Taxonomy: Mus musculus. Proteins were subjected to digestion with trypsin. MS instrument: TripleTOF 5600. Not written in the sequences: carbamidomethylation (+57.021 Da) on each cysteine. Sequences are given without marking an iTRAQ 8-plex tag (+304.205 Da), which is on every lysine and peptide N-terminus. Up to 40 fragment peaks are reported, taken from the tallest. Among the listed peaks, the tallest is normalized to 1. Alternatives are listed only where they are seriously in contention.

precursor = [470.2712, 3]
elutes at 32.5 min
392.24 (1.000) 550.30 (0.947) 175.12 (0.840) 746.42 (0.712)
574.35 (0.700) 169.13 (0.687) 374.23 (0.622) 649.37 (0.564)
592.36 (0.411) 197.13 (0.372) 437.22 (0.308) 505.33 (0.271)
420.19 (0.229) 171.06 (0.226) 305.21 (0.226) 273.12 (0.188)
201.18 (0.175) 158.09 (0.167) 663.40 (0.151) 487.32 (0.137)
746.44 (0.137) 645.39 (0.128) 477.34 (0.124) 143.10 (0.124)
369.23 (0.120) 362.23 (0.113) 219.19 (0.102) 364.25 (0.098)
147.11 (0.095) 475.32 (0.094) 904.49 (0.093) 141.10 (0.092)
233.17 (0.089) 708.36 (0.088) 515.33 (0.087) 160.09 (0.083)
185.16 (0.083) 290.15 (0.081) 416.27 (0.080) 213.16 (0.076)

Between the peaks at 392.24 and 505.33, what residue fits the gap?
The gap comes to 113.09. The residue that fits is leucine or isoleucine (L/I), residue mass 113.08.

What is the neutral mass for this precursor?
1407.792 Da, obtained as 3 × (m/z − 1.00728).

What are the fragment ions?
175.12 is y1 +R, 290.15 is y2 +D, 437.22 is y3 +F, 550.30 is y4 +I, 649.37 is y5 +V, 746.42 is y6 +P, 904.49 is y8 +SA, 392.24 is b1 +S, 505.33 is b2 +I, 592.36 is b3 +S, 663.40 is b4 +A, 158.09 is y1-NH3, 273.12 is y2-NH3, 420.19 is y3-NH3, 487.32 is b2-H2O, 574.35 is b3-H2O, 645.39 is b4-H2O, 364.25 is a1, 477.34 is a2, 169.13 is int. PV-CO, 185.16 is int. VI-CO, 197.13 is int. PV, 213.16 is int. VI

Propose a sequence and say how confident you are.
SISAPVIFDR
Confidence: 99%

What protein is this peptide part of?
Sorting nexin-2 (Snx2, Q9CWK8), residues 117 to 126.

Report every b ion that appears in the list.
b1, b2, b3 and b4.

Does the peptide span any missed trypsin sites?
None were missed.